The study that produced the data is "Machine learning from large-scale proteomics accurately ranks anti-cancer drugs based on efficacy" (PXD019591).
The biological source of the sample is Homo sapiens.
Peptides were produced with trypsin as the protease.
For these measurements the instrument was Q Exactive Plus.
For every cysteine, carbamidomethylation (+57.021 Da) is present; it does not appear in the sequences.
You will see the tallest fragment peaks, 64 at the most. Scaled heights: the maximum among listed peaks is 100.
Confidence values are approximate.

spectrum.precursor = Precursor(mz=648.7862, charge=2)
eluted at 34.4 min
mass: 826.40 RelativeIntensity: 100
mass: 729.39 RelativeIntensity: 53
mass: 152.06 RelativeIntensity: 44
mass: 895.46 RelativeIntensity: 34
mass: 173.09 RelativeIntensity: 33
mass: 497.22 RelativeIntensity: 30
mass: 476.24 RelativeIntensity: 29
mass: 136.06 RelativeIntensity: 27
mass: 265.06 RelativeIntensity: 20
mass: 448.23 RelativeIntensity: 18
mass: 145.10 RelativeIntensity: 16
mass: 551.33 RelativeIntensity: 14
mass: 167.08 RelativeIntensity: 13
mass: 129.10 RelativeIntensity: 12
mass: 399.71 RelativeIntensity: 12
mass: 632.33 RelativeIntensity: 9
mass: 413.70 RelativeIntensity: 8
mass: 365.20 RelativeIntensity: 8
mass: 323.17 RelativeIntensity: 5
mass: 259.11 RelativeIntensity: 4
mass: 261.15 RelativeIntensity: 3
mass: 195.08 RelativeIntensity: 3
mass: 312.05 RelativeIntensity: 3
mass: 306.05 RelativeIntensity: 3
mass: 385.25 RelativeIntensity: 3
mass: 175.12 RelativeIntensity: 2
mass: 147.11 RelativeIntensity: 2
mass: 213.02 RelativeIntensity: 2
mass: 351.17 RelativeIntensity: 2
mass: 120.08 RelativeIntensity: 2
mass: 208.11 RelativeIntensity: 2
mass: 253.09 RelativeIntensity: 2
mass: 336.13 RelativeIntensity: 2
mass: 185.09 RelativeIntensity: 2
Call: TAMPS[Phospho]PGVSQNK [near certain, 99%]
Mods: phosphorylation on S5
Elemental formula: C50H86N15O21PS
Calculated mass: 1295.5581 Da
Explained intensity: 53%
Source protein: B-cell CLL/lymphoma 9-like protein (BCL9L, Q86UU0)
Neutral mass: 1295.558 Da
Residues the ladder does not order: T1-A2, P4-S5, G7-V8, S9-Q10
Explained peaks:
- 147.11: y1
- 261.15: y2
- 476.24: y4
- 632.33: y6
- 729.39: y7
- 365.20: y7(2+)
- 497.22: y9(2+)
- 173.09: b2
- 129.10: y1-18
- 399.71: y8-98(2+)
- 895.46: y9-98
- 448.23: y9-98(2+)
- 145.10: a2
- 265.06: int(PS[Phospho])